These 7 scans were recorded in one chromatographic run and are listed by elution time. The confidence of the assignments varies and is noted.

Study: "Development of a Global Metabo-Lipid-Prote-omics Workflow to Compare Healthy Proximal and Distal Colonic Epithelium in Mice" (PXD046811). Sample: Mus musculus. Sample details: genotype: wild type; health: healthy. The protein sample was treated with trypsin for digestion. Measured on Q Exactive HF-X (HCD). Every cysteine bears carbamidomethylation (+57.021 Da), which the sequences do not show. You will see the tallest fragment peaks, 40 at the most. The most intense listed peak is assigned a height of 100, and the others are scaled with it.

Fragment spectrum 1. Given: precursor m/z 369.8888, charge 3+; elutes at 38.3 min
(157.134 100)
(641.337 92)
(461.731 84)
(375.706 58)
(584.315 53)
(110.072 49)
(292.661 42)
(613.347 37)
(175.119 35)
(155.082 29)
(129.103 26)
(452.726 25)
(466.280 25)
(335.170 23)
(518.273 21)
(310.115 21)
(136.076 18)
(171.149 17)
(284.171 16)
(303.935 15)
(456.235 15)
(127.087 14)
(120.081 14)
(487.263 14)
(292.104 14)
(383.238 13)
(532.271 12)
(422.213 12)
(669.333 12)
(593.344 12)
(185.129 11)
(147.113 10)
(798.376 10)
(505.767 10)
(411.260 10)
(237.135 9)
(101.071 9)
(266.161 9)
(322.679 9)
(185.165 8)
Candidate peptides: {"KLSVSQ[-17.0265]VVHK": 0.30}
Peak annotations: 110.072 H immonium, 129.103 y1-H2O, 284.171 y2, 383.238 y3, 593.344 y5, 147.113 y1, 411.260 b4-NH3, 266.161 y2-H2O

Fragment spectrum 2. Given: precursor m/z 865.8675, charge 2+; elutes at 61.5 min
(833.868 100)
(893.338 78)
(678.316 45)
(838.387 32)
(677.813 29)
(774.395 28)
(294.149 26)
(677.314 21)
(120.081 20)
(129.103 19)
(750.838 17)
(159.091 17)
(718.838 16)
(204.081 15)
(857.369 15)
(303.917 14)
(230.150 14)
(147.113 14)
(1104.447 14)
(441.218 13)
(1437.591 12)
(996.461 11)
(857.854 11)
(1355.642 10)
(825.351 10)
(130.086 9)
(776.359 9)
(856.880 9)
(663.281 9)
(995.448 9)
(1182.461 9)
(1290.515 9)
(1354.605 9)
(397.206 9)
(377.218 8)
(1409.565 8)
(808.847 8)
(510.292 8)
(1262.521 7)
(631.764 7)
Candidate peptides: {"N[+0.9840]DGNYRGDPNWFM[+15.9949]K": 0.85}
Peak annotations: 833.868 parent-CH4SO 2+, 893.338 b8, 838.387 y6, 774.395 y6-CH4SO, 294.149 y2, 120.081 F immonium, 129.103 y1-H2O, 750.838 y12 2+, 159.091 W immonium, 718.838 y12-CH4SO 2+, 230.150 y2-CH4SO, 147.113 y1, 441.218 y3, 1437.591 b12, 130.086 y1-NH3, 1290.515 b11, 377.218 y3-CH4SO, 1262.521 a11

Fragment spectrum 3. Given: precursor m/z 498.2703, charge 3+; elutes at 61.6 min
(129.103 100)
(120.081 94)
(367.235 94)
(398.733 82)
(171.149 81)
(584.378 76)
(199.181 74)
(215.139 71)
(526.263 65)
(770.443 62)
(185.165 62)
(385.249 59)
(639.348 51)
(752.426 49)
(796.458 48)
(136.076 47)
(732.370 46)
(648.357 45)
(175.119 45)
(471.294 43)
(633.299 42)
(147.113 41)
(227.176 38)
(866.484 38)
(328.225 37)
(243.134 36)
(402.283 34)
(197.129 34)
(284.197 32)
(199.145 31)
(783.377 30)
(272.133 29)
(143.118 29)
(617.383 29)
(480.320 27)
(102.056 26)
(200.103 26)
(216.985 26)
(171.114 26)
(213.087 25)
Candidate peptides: {"SQ[+0.9840]RPYVLTADTLK": 0.40}
Peak annotations: 129.103 y1-H2O, 136.076 Y immonium, 732.370 b6, 648.357 y6, 633.299 b5, 147.113 y1

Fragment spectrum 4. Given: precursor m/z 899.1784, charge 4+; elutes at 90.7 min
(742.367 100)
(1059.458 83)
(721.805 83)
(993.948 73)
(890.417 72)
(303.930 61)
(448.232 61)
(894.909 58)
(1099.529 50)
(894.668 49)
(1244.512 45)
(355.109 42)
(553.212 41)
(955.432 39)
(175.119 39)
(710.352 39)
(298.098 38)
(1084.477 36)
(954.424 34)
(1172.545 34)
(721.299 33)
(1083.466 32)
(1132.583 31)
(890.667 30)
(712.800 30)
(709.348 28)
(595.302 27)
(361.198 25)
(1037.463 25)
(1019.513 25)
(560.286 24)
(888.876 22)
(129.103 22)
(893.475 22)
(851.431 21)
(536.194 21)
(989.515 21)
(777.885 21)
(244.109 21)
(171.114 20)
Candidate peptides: {"LETFKN[+0.9840]ADVLVSTTSPLGNDEPYTEHIGACGEK": 0.50}
Peak annotations: 993.948 y18 2+, 894.668 parent-H2O 4+, 1084.477 y10-NH3, 1132.583 b10, 1037.463 y19 2+, 1019.513 b9, 888.876 y16 2+, 129.103 y1-H2O

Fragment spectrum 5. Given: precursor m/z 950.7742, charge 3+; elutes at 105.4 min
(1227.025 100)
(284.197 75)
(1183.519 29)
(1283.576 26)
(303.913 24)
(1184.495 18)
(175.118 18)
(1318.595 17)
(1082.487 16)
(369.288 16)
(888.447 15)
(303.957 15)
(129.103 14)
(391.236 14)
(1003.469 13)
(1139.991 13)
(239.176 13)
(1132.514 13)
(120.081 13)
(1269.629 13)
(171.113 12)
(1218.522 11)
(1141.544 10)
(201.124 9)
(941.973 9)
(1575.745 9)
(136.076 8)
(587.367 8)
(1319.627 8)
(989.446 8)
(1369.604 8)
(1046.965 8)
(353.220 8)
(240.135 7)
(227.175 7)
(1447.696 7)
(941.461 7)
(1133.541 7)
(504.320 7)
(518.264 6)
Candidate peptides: {"LGLLSSDADCEIEKWEDEENEIVR with an M+1 precursor": 0.99}
Peak annotations: 1227.025 y20 2+, 284.197 b3, 1183.519 y19 2+, 1283.576 y21 2+, 175.118 y1, 1318.595 y10, 1082.487 y17 2+, 888.447 y7, 1003.469 y8, 1139.991 y18 2+, 1132.514 y9, 171.113 b2, 1218.522 y20-NH3 2+, 201.124 int(LS), 1575.745 y12, 989.446 y15 2+, 1046.965 y16 2+, 227.175 int(LL)

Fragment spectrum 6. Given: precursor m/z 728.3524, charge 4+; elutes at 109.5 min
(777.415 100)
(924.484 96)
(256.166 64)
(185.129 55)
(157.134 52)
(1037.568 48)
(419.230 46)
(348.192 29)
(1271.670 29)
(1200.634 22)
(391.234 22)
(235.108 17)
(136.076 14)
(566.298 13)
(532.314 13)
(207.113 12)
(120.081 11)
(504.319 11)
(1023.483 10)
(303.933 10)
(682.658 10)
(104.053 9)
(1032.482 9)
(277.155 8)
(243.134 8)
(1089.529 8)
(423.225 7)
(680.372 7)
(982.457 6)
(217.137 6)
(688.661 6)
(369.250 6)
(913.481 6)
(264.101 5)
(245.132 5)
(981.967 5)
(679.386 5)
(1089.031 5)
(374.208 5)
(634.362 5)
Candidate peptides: {"VAHAKEENLSMHQMLDQTLLELN[+0.9840]NM": 0.25, "VAHAKEENLSMHQMLDQTLLELNNM with an M+1 precursor": 0.10, "VAHAKEEN[+0.9840]LSMHQMLDQTLLELNNM": 0.05, "VAHAKEENLSMHQMLDQTLLELNN[+0.9840]M": 0.05}
Peak annotations for the leading candidate: 1023.483 b18-H2O 2+, 104.053 M immonium, 1032.482 b18 2+, 1089.529 b19 2+ isotope, 688.661 b18 3+, 264.101 y2, 981.967 b17 2+, 1089.031 b19 2+

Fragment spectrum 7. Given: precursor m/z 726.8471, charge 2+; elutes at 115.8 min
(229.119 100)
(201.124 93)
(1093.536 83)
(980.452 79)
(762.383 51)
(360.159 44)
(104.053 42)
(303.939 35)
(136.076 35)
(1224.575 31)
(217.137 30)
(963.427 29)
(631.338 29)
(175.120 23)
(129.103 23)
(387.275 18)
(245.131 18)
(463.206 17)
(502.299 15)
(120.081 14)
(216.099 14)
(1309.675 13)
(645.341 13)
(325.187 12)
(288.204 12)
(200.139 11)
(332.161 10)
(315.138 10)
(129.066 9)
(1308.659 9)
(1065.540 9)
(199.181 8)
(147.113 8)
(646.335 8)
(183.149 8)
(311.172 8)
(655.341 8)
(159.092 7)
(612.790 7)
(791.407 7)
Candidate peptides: {"DLMLW[+31.9898]MEDVIR": 0.90}
Peak annotations: 229.119 b2, 201.124 a2, 1093.536 y8, 980.452 y7, 762.383 y6, 360.159 b3, 104.053 M immonium, 1224.575 y9, 217.137 int(LM-CO), 963.427 y7-NH3, 631.338 y5, 175.120 y1, 387.275 y3, 245.131 int(LM), 502.299 y4, 288.204 y2, 332.161 a3, 159.092 W immonium, 612.790 y9 2+